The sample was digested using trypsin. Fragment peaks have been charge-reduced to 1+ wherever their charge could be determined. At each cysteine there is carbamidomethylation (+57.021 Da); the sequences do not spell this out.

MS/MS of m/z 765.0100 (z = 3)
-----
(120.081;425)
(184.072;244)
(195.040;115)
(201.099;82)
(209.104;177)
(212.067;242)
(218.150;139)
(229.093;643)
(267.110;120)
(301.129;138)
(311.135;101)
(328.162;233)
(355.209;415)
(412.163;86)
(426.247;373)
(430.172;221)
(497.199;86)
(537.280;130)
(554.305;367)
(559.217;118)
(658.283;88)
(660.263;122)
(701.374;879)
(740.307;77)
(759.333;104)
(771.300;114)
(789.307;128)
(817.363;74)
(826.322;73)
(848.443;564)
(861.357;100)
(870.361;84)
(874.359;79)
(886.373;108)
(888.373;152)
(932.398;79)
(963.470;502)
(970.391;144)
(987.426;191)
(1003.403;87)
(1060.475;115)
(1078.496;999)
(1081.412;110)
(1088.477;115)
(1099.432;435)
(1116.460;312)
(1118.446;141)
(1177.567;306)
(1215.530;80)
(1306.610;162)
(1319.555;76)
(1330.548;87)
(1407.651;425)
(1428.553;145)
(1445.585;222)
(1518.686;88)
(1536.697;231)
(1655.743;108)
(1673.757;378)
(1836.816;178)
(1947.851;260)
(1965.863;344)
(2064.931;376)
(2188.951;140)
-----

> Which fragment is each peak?
imm(F) = 120.081, a2 = 201.099, int AH = 209.104, b2-NH3 = 212.067, y2 = 218.150, b2 = 229.093, int HE = 267.110, int YH = 301.129, b3-NH3 = 311.135, b3 = 328.162, y3 = 355.209, int EYH-H2O = 412.163, y4 = 426.247, int EYH = 430.172, int HETE = 497.199, y5-NH3 = 537.280, y5 = 554.305, int EYHE = 559.217, y6 = 701.374, b6-NH3 = 740.307, precursor-NH3^3+ = 759.333, y7 = 848.443, b14-H2O^2+ = 861.357, b14^2+ = 870.361, b7 = 886.373, y8 = 963.470, b8-NH3 = 970.391, b8 = 987.426, y9 = 1078.496, b9-NH3 = 1099.432, b9 = 1116.460, y10 = 1177.567, b10 = 1215.530, y11 = 1306.610, b11 = 1330.548, y12 = 1407.651, b12-NH3 = 1428.553, b12 = 1445.585, y13-H2O = 1518.686, y13 = 1536.697, y14-H2O = 1655.743, y14 = 1673.757, y15 = 1836.816, y16-H2O = 1947.851, y16 = 1965.863, y17 = 2064.931

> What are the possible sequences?
NNVEYHETEVDDFFQAHAK (confident, 99%)

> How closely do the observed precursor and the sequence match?
The theoretical value, m/z 765.0101, yields a relative error of -0.1 ppm.

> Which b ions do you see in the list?
b2, b3, b7, b8, b9, b10, b11, b12 and b14.

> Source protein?
procollagen-lysine 5-dioxygenase (LOC118276714, A0A9R0DFF8, Spodoptera frugiperda), residues 351 to 369; the same sequence is also encoded elsewhere (other genes: 1).